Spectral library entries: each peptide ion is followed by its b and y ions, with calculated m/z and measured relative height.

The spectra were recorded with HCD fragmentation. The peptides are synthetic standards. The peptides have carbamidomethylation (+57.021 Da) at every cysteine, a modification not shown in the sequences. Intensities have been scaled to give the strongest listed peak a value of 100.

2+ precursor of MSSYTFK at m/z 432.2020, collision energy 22
147.113 (2) [y1] 219.080 (16) [b2]
294.181 (3) [y2] 395.229 (4) [y3]
558.292 (5) [y4] 645.324 (45) [y5]
732.356 (100) [y6]

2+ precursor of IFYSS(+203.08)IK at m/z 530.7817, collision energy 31
147.113 (15) [y1] 260.197 (22) [y2]
261.160 (100) [b2] 424.223 (22) [b3]
511.255 (11) [b4] 550.308 (4) [y3]
637.340 (16) [y4] 800.404 (77) [y5]
947.472 (24) [y6]

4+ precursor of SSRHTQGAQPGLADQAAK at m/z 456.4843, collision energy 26
147.113 (3) [y1] 218.150 (3) [y2]
289.187 (5) [y3] 302.158 (4) [y6^2]
318.490 (4) [b9^3] 350.841 (2) [b10^3]
358.701 (2) [y7^2] 369.848 (4) [b11^3]
377.683 (3) [b7^2] 413.202 (11) [b8^2]
417.246 (6) [y4] 435.738 (10) [y9^2]
468.231 (5) [b4] 477.231 (100) [b9^2]
499.767 (3) [y10^2] 525.757 (2) [b10^2]
532.273 (21) [y5] 554.268 (51) [b11^2]
603.310 (44) [y6] 610.810 (8) [b12^2]
697.338 (2) [b6] 716.394 (13) [y7]
773.415 (4) [y8] 825.396 (6) [b8]
953.455 (4) [b9]

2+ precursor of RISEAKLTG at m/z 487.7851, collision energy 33
177.087 (39) [y2] 270.192 (2) [b2]
290.171 (5) [y3] 343.203 (5) [b6^2]
357.224 (2) [b3] 399.745 (58) [b7^2]
418.266 (3) [y4] 450.269 (20) [b8^2]
486.267 (29) [b4] 557.304 (66) [b5]
685.399 (100) [b6] 798.483 (20) [b7]

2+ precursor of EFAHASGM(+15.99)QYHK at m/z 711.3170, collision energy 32
147.113 (16) [y1] 277.118 (26) [b2]
284.172 (53) [y2] 348.155 (3) [b3]
447.235 (18) [y3] 485.214 (58) [b4]
537.743 (74) [y9^2] 556.251 (48) [b5]
573.261 (36) [y10^2] 575.294 (10) [y4]
638.264 (27) [b11^2] 643.283 (12) [b6]
646.796 (13) [y11^2] 779.350 (17) [y6]
847.340 (4) [b8] 866.383 (73) [y7]
937.420 (100) [y8] 975.399 (16) [b9]
1074.479 (35) [y9] 1138.462 (19) [b10]
1145.516 (9) [y10]

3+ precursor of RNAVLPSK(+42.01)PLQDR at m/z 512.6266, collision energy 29
175.119 (5) [y1] 221.132 (1) [b4^2]
277.674 (1) [b5^2] 290.146 (1) [y2]
314.674 (24) [y5^2] 326.200 (1) [b6^2]
342.188 (3) [b3] 399.727 (3) [y6^2]
418.204 (6) [y3] 441.257 (16) [b4]
491.769 (20) [y8^2] 531.289 (7) [y4]
548.311 (1) [y9^2] 554.341 (46) [b5]
628.341 (100) [y5] 798.447 (5) [y6]
885.479 (6) [y7] 908.531 (12) [b8]
982.532 (8) [y8]

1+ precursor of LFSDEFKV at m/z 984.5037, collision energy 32
246.181 (100) [y2] 261.160 (71) [b2]
348.192 (29) [b3] 393.250 (64) [y3]
463.219 (35) [b4] 522.292 (31) [y4]
592.261 (89) [b5] 637.319 (18) [y5]
724.351 (46) [y6] 739.330 (35) [b6]
867.425 (14) [b7] 871.420 (23) [y7]

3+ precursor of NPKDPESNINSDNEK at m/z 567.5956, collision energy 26
147.113 (3) [y1] 340.198 (4) [b3]
341.164 (12) [b6^2] 353.654 (3) [y6^2]
384.680 (8) [b7^2] 410.196 (6) [y7^2]
441.701 (7) [b8^2] 455.225 (14) [b4]
467.217 (3) [y8^2] 498.243 (8) [b9^2]
505.225 (7) [y4] 592.257 (32) [y5]
681.320 (23) [b6] 706.300 (100) [y6]
768.352 (14) [b7] 819.384 (13) [y7]
882.395 (50) [b8] 933.427 (5) [y8]
1020.459 (4) [y9]

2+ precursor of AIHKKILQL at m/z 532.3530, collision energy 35
132.102 (14) [y1] 185.128 (6) [b2]
260.160 (21) [y2] 322.187 (51) [b3]
373.245 (6) [y3] 402.776 (5) [b7^2]
440.292 (100) [y7^2] 450.282 (13) [b4]
466.806 (18) [b8^2] 496.834 (8) [y8^2]
578.377 (16) [b5] 614.424 (22) [y5]
691.461 (17) [b6] 742.519 (47) [y6]
804.545 (28) [b7] 879.577 (32) [y7]
932.604 (7) [b8]